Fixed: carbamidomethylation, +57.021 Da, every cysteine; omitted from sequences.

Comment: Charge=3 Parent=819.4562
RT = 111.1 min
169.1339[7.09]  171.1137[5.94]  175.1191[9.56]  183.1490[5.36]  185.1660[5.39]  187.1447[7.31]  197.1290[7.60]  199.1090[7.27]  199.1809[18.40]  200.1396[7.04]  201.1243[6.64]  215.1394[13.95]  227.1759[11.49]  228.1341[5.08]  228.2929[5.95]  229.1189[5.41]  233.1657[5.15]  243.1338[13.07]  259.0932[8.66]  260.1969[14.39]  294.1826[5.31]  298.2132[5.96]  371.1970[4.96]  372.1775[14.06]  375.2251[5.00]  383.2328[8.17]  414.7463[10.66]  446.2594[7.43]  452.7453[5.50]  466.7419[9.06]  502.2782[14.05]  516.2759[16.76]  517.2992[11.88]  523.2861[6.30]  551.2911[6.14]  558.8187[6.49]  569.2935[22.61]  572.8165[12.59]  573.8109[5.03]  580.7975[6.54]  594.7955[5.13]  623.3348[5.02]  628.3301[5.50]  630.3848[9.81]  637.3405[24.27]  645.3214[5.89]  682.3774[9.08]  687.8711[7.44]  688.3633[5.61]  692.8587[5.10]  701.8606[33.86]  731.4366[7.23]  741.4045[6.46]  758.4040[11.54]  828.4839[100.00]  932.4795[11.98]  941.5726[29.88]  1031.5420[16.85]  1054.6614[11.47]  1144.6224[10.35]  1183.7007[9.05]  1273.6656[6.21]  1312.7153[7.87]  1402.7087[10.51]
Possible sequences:
* LTHKHD[Dehydrated]AFVLEEILPTLAADLK	0.65
* LT[Dehydrated]HKHDAFVLEEILPTLAADLK	0.20
* something else	0.15
Positional isomers that this scan does not fully resolve.
Fragment matches (first sequence):
y(8)	828.4839
b(12)^2	701.8606
y(9)	941.5726
b(11)^2	637.3405
internal-PTLAAD	569.2935
internal-IL-CO	199.1809
b(9)	1031.5420
b(9)^2	516.2759
y(2)	260.1969
internal-LEE	372.1775
b(2)	215.1394
internal-LE	243.1338
b(10)^2	572.8165
b(8)	932.4795
y(5)	517.2992
b(13)^2	758.4040
internal-IL	227.1759
y(10)	1054.6614
y(8)^2	414.7463
b(12)	1402.7087
b(10)	1144.6224
y(6)	630.3848
b(8)^2	466.7419
y(11)	1183.7007
internal-EE	259.0932
internal-PTLA	383.2328
b(2)-H2O	197.1290
y(4)	446.2594
a(2)	187.1447
internal-PT	199.1090
y(7)	731.4366
internal-DL-CO	201.1243
b(11)	1273.6656
internal-PT-CO	171.1137
b(11)-H2O^2	628.3301
internal-DL	229.1189
b(12)-H2O^2	692.8587
y(3)	375.2251

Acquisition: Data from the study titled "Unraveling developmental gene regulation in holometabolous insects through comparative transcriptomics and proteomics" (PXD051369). The sample was prepared from Bombyx mori. Protein cleavage by trypsin. These are HCD spectra acquired on Orbitrap Exploris 480.